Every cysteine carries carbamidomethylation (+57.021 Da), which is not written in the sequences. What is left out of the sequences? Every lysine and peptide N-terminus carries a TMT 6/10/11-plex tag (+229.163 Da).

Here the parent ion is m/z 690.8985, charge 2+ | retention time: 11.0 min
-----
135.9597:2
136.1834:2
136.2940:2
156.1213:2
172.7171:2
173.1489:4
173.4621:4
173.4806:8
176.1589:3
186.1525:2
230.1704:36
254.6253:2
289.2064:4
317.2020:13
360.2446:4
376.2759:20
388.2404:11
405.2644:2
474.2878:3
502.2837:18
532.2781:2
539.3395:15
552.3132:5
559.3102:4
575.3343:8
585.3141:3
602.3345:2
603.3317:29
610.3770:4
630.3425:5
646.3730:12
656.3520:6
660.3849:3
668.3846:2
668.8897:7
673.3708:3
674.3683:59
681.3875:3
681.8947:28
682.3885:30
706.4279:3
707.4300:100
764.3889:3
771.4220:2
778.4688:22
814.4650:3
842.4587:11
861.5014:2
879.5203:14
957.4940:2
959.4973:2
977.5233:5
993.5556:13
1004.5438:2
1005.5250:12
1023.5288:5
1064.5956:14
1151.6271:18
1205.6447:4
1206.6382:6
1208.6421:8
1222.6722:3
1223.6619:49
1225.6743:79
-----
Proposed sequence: SANTAPAYK - 99%
Monoisotopic mass: 1379.7815 Da
Error: +0.7 ppm
Matched intensity: 66%
Cleavages seen: 8 of 8
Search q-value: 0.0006
Order not shown by the fragments: none
Explained peaks: 230.1704 [tag ion]; 289.2064 [a1]; 317.2020 [b1]; 360.2446 [a2]; 376.2759 [y1]; 388.2404 [b2]; 474.2878 [a3]; 502.2837 [b3]; 539.3395 [y2]; 575.3343 [a4]; 603.3317 [b4]; 610.3770 [y3]; 646.3730 [a5]; 656.3520 [b5-H2O]; 674.3683 [b5]; 681.8947 [prec-H2O++]; 682.3885 [prec-NH3++]; 707.4300 [y4]; 771.4220 [b6]; 778.4688 [y5]; 814.4650 [a7]; 842.4587 [b7]; 861.5014 [y6-H2O]; 879.5203 [y6]; 977.5233 [a8]; 993.5556 [y7]; 1005.5250 [b8]; 1064.5956 [y8]

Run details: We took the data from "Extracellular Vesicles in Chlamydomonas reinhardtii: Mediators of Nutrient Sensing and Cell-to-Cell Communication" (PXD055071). Sampled organism(s): Chlamydomonas reinhardtii. Conditions of this sample: material: extracellular vesicles from culture medium. Digestion was done with trypsin. Acquisition: HCD on Orbitrap Fusion.